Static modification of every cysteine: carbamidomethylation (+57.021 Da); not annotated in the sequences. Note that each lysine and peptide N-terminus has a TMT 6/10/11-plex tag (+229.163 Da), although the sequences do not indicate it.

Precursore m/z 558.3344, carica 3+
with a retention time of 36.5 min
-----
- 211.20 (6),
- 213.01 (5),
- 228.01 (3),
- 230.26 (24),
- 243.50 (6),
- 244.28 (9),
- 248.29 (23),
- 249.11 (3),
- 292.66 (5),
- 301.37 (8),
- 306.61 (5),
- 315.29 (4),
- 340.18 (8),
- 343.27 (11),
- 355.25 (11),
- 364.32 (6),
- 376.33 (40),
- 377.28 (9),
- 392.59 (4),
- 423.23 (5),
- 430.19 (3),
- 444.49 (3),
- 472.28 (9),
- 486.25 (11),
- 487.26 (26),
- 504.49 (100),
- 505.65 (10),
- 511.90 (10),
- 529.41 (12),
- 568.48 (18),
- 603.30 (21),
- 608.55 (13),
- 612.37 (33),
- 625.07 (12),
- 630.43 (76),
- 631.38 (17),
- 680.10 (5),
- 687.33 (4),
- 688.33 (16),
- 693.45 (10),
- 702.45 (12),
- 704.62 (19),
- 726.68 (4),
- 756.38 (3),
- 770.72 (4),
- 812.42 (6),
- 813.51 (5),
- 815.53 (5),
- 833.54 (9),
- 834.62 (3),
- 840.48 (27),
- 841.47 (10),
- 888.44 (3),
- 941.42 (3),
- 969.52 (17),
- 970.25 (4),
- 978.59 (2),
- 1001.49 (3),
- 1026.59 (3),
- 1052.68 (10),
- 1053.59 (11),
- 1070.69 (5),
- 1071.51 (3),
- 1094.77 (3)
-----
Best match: IEGTPLETVQK (prob. 99%)
PTMs: only the fixed ones | Chemical formula: C69[13C]8H131N15[15N]2O23 | Matched intensity: 64% | From protein: NADH dehydrogenase [ubiquinone] 1 beta subcomplex subunit 3 (Ndufb3, Q9CQZ6) | Species: Mus musculus
Peak annotations: 315.29 is a1, 343.27 is b1, 355.25 is b5-18^2, 364.32 is b5^2, 376.33 is y1, 377.28 is y1 M+1, 444.49 is a2, 472.28 is b2, 487.26 is y2-17, 504.49 is y2, 505.65 is y2 M+1, 529.41 is b3, 603.30 is y3, 612.37 is b4-18, 630.43 is b4, 631.38 is b4 M+1, 704.62 is y4, 815.53 is y5-18, 833.54 is y5, 834.62 is y5 M+1, 840.48 is b6, 841.47 is b6 M+1, 969.52 is b7, 1052.68 is b8-18, 1070.69 is b8, 1071.51 is b8 M+1

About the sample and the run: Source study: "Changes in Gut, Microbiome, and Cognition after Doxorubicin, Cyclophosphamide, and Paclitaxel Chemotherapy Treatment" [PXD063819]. Sample origin: Mus musculus. Protein reduced, alkylated, chloroform/methanol extracted, trypsin digested, TMT 10-plex labelled and pooled; high-pH reversed-phase fractionation into 18 super-fractions; nanoLC C18 on Orbitrap Eclipse with SPS-MS3 reporter quantification. The proteins were cleaved with trypsin. The peptides were measured on Orbitrap Eclipse. Fragments were measured at unit resolution, so match them within 0.5 m/z.